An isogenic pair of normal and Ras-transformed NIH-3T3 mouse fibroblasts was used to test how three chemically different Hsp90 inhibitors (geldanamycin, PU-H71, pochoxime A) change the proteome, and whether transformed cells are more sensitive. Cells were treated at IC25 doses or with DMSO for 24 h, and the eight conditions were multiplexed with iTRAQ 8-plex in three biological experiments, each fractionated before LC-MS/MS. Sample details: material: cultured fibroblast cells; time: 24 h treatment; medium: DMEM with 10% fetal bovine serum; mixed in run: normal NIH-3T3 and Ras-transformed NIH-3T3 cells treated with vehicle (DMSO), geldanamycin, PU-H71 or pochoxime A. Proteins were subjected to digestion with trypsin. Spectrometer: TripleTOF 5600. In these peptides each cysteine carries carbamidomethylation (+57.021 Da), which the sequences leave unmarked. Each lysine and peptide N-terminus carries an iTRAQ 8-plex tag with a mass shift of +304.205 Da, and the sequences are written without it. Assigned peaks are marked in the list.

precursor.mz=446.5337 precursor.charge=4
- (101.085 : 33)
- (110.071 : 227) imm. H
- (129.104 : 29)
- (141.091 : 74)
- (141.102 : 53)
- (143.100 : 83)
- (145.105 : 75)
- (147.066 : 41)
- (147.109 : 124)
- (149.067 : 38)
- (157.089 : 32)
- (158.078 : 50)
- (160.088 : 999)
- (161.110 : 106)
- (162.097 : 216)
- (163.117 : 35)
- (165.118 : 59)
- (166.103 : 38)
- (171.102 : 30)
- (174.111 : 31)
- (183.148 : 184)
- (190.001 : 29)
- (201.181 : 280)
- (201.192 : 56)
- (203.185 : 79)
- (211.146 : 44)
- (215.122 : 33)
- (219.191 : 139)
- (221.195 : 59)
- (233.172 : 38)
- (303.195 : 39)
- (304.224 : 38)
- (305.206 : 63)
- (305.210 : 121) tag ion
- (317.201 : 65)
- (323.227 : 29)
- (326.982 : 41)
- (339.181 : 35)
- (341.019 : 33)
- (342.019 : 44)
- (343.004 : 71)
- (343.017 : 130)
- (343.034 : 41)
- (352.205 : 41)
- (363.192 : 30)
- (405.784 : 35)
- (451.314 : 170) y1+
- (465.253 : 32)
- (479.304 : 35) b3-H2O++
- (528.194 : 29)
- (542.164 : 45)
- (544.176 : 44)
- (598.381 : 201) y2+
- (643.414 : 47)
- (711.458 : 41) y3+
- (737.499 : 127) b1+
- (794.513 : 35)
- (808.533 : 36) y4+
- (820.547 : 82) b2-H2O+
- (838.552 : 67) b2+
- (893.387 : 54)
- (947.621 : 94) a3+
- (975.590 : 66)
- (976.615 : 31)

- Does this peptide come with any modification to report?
  None.

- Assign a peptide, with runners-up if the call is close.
  #1 KTHPLFK (firm)

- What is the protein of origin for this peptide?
  Cytochrome b (Mt-Cyb, P00158), residues 6 to 12; the same sequence is also encoded elsewhere (other genes: 9).

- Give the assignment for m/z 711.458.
  The peak at m/z 711.458 is the ion y3+, which here means the last 3 residues (LFK), charge 1+.